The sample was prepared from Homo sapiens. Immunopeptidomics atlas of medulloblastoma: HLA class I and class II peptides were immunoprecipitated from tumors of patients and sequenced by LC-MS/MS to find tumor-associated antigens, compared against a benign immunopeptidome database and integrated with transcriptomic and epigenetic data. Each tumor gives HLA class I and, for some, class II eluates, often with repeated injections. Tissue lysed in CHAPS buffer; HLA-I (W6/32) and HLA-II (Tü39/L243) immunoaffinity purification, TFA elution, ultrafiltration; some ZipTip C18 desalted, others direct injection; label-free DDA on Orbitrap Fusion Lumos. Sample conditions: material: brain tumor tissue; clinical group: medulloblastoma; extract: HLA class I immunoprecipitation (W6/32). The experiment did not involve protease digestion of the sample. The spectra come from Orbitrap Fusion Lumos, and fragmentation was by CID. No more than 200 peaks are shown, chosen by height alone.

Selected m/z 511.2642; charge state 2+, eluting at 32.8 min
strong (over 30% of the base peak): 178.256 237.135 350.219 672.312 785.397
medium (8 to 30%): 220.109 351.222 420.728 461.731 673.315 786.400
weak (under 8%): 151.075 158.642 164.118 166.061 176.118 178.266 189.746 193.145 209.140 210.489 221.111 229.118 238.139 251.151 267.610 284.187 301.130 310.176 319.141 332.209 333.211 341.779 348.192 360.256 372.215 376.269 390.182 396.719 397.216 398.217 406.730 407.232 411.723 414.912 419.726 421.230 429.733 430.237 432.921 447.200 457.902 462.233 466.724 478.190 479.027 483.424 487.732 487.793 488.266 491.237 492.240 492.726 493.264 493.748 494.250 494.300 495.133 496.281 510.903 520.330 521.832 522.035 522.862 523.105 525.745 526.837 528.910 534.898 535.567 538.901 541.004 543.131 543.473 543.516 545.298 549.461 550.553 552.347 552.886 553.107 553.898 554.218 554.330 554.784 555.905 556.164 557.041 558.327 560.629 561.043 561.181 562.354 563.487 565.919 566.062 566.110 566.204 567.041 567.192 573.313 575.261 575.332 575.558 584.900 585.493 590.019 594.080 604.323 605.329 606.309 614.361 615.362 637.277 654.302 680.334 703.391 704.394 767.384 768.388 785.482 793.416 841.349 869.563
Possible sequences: {"VHLPQGAHY": "99%"}
Elemental formula: C47H68N14O12; Calculated mass: 1020.5141 Da; Mass error: -0.3 ppm; Share of listed intensity explained: 72%; Cleavages seen: 8 of 8; Source protein: Integrin alpha-IIb (ITGA2B, P08514); Location: 682-690; Protein's organism: Homo sapiens; Precursor neutral mass: 1020.514 Da
Assigned peaks:
209.140  a2+
237.135  b2+
238.139  b2+ isotope
251.151  internal-HL
301.130  y2-H2O+
319.141  y2+
332.209  b3-H2O+
333.211  b3-H2O+ isotope
350.219  b3+
351.222  b3+ isotope
390.182  y3+
411.723  b8-H2O++
420.728  b8++
421.230  b8++ isotope
447.200  y4+
461.731  y8++
462.233  y8++ isotope
491.237  internal-PQGAH
492.240  internal-PQGAH isotope
575.261  y5+
575.332  b5+
672.312  y6+
673.315  y6+ isotope
703.391  b7+
704.394  b7+ isotope
785.397  y7+
786.400  y7+ isotope